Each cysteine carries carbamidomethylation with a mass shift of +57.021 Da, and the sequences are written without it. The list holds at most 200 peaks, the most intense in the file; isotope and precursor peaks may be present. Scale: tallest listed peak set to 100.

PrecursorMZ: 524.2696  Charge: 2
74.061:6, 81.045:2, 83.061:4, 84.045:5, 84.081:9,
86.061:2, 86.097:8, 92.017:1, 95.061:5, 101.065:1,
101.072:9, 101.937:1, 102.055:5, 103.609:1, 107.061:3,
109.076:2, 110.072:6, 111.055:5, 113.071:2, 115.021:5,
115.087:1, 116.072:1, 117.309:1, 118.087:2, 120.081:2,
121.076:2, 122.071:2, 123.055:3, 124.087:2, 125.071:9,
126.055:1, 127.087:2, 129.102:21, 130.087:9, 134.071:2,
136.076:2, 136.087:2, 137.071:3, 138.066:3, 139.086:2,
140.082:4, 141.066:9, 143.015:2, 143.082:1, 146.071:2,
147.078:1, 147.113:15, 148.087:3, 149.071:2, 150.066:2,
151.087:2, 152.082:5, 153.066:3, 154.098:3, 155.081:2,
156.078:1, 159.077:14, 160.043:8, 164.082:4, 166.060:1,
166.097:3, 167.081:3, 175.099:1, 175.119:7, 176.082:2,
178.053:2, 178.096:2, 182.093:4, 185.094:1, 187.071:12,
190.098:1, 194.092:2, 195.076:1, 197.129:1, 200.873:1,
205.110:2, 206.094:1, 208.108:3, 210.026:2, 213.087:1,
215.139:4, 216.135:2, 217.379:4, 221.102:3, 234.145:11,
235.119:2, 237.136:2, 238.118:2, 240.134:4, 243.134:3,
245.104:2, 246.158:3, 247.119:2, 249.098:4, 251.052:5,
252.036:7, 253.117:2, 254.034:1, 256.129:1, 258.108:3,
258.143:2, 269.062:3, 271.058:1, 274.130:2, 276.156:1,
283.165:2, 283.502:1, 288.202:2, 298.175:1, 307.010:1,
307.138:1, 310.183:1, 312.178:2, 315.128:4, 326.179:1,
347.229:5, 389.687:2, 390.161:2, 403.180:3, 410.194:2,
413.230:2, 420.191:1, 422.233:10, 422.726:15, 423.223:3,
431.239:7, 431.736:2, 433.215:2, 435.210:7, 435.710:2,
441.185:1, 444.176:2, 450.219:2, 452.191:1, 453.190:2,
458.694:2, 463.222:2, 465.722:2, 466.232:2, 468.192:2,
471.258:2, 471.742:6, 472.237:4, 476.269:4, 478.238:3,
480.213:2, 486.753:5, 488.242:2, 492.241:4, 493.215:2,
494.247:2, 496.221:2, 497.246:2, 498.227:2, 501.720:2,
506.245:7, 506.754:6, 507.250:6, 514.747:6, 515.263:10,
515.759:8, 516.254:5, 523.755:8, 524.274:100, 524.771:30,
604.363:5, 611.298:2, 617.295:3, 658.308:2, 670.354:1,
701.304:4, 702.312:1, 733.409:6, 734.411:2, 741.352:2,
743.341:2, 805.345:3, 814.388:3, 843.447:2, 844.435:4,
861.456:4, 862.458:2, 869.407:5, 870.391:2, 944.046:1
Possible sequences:
1) GEQEKELSK, probability 99%
Mods: none
Chemical formula: C43H74N12O18
Theoretical neutral mass: 1046.5244 Da
Explained intensity: 29%
Source protein: STE20-like serine/threonine-protein kinase (Slk, O54988)
Organism: Mus musculus
Order not fixed by the main ion series: G1-E2
Explained peaks: 147.11 (y1) | 234.15 (y2) | 347.23 (y3) | 476.27 (y4) | 604.36 (y5) | 733.41 (y6) | 861.46 (y7) | 431.24 (y7²⁺) | 187.07 (b2) | 315.13 (b3) | 444.18 (b4) | 701.30 (b6) | 814.39 (b7) | 129.10 (y1-H2O) | 130.09 (y1-NH3) | 216.14 (y2-H2O) | 843.45 (y7-H2O) | 844.44 (y7-NH3) | 422.23 (y7-H2O²⁺) | 422.73 (y7-NH3²⁺) | 486.75 (y8-H2O²⁺) | 159.08 (a2) | 515.26 (p-H2O²⁺) | 84.05 (Imm-E-H2O) | 84.08 (Imm-K-NH3) | 86.10 (Imm-L/I) | 101.07 (Imm-Q) | 102.06 (Imm-E) | 431.74 (y7²⁺ isotope) | 702.31 (b6 isotope) | 734.41 (y6 isotope) | 862.46 (y7 isotope)

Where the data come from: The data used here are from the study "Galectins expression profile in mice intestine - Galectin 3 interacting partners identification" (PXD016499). This one is from Mus musculus. Jejunum enterocyte lysates (Triton X-100/NP40); lactose-agarose pull-down with on-bead trypsin/LysC digestion, or Gal3-His Ni-NTA pull-down, SDS-PAGE band, in-gel digestion, StageTip desalting; nanoLC-MS/MS on Q Exactive HF-X or Orbitrap Fusion. The sample: strain: C57BL/6; material: jejunum enterocytes. Protein cleavage by trypsin. Precursors were fragmented using HCD.